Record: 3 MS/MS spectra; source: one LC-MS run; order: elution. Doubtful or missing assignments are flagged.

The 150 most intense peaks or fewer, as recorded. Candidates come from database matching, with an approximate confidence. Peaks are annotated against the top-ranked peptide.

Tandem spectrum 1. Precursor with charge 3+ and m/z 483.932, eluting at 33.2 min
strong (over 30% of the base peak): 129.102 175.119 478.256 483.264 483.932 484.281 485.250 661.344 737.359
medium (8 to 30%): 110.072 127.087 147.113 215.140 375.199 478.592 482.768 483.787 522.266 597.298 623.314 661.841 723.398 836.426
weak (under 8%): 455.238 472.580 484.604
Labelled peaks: none made
Best match: no reliable match

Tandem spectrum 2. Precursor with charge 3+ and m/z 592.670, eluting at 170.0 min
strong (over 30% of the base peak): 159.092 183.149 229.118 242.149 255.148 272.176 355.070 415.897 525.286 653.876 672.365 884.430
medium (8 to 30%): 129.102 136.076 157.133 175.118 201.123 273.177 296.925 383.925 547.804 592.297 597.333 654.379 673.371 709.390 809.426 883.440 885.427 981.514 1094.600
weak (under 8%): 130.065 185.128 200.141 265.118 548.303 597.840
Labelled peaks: y1 175.12 | a2 201.12 | b2 229.12 | y10++ 547.80 | y10++ isotope 548.30 | y11++ 597.33 | y11++ isotope 597.84 | y12++ 653.88 | y12++ isotope 654.38 | y6 672.37 | y6 isotope 673.37 | y13-NH3++ 709.39 | y7 809.43 | y9 981.51 | y10 1094.60
Best match: LDIQLVLTAHPTEVAR
Posterior probability: 99%
Mods: none | Calculated mass: 1774.9941 Da | Protein match: Phosphoenolpyruvate carboxylase (ppc, Q88MR4)

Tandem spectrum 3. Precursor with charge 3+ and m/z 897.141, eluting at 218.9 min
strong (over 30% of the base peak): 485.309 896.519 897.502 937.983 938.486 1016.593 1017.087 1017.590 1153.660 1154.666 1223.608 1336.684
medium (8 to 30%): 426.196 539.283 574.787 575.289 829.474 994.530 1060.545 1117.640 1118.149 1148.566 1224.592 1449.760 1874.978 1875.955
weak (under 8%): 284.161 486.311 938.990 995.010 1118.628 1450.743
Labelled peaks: b3-H2O 284.16 | PDNV internal 426.20 | PDNVL internal 539.28 | y16++ 937.98 | y16++ isotope 938.49 | y16++ 2nd isotope 938.99 | y17++ 994.53 | y9 1060.55 | y10 1223.61 | y11 1336.68 | y12 1449.76 | y16 1874.98
Best match: STIGETLLPDNVLIYYSGHNEIIK
Posterior probability: 90%
Mods: none | Calculated mass: 2688.4010 Da | Protein match: Endonuclease GajA/Old nuclease/RecF-like AAA domain-containing protein (PP_5711, A0A140FWR4)

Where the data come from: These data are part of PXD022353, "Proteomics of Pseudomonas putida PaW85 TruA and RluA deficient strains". Sample species: Pseudomonas putida KT2440. The sample: strain: PaW85 (KT2440 isogenic); material: whole cells; genotype: wild type; medium: M9 glucose + casamino acids; time: mid-log phase. Proteolysis: trypsin. Spectra were acquired on LTQ Orbitrap XL.